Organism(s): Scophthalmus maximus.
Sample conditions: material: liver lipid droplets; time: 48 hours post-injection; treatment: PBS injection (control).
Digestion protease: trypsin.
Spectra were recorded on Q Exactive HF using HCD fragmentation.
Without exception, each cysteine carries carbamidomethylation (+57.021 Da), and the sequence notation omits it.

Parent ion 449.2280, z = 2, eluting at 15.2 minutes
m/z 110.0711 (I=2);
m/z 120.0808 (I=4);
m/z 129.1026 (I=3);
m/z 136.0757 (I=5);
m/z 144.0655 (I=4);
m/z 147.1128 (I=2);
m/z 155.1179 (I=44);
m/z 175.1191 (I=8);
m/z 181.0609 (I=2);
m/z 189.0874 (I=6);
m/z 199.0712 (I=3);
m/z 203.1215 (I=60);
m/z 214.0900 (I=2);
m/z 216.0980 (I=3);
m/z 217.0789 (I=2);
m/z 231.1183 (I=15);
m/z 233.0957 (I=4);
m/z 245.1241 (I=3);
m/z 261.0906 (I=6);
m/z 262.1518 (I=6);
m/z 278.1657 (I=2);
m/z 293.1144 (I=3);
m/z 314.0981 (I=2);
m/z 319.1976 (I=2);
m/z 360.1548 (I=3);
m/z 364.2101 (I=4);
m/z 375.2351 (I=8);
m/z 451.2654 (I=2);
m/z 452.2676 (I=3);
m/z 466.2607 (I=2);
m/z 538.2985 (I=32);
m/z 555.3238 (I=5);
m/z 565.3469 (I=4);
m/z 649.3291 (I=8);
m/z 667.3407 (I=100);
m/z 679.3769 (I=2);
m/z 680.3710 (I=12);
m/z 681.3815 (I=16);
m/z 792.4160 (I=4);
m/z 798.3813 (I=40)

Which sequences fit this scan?
#1 VMEYISR [almost certain]

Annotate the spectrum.
175.1191	y1
262.1518	y2
375.2351	y3
538.2985	y4
667.3407	y5
798.3813	y6
231.1183	b2
360.1548	b3
245.1241	y2-NH3
649.3291	y5-H2O
203.1215	a2
233.0957	int. ME-CO
261.0906	int. ME
293.1144	int. EY
136.0757	Imm-Y

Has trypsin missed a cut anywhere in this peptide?
Missed sites: 0.

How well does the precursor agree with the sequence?
-1.3 ppm, based on a calculated m/z of 449.2286.

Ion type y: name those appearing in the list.
y1, y2, y3, y4, y5 and y6.

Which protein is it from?
Clathrin heavy chain (F2P81_008543, A0A2U9B938), residues 1040 to 1046; it is shared, with other genes numbering 1.